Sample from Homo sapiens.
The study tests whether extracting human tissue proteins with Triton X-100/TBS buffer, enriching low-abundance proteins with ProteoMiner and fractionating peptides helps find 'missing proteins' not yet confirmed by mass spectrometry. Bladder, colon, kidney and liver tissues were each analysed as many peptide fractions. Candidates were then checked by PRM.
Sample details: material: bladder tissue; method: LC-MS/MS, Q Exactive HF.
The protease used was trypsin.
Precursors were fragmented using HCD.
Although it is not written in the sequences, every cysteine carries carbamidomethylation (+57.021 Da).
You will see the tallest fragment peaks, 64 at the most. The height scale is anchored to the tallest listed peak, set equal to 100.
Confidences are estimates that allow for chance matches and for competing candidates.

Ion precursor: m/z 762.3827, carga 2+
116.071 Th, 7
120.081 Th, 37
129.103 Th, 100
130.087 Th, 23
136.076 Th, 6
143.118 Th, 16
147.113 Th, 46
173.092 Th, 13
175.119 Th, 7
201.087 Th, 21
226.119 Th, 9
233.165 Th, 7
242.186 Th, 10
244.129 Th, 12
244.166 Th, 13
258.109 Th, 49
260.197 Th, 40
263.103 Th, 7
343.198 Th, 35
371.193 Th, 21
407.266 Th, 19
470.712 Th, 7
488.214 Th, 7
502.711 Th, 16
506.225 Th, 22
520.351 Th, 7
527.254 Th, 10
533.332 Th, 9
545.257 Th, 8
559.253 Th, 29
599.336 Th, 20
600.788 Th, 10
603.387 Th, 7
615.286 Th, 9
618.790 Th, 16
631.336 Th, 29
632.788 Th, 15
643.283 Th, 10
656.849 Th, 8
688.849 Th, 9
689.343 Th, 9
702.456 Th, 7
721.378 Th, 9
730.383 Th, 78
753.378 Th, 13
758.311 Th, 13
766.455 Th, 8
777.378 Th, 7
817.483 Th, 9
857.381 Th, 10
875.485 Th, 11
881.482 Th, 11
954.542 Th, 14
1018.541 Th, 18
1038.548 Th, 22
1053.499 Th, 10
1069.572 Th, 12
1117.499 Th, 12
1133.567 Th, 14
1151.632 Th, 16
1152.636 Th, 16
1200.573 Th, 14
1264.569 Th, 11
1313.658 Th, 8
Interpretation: FDKDHDVM[Oxidation]LFLK
Conf.: firm
Mods: oxidation on M8
Monoisotopic mass: 1522.7490 Da
Precursor error: +1.2 ppm
Backbone bonds with an ion: 11 of 11
Organism: Homo sapiens
Order not fixed by the main ion series: none
Interpreted peaks:
mz,ion
147.113,y1 +K
260.197,y2 +L
407.266,y3 +F
520.351,y4 +L
766.455,y6 +VM[Oxidation]
881.482,y7 +D
1018.541,y8 +H
1133.567,y9 +D
631.336,y10++ +K
688.849,y11++ +D
263.103,b2 +FD
506.225,b4 +KD
643.283,b5 +H
758.311,b6 +D
857.381,b7 +V
502.711,b8++ +M[Oxidation]
1117.499,b9 +L
559.253,b9++
1264.569,b10 +F
632.788,b10++
129.103,y1-H2O
130.087,y1-NH3
242.186,y2-H2O
603.387,y5-CH4SO
702.456,y6-CH4SO
817.483,y7-CH4SO
954.542,y8-CH4SO
1069.572,y9-CH4SO
599.336,y10-CH4SO++
656.849,y11-CH4SO++
488.214,b4-H2O
1053.499,b9-CH4SO
1200.573,b10-CH4SO
1313.658,b11-CH4SO
615.286,a5
730.383,precursor-CH4SO++
753.378,precursor-H2O++
120.081,Imm-F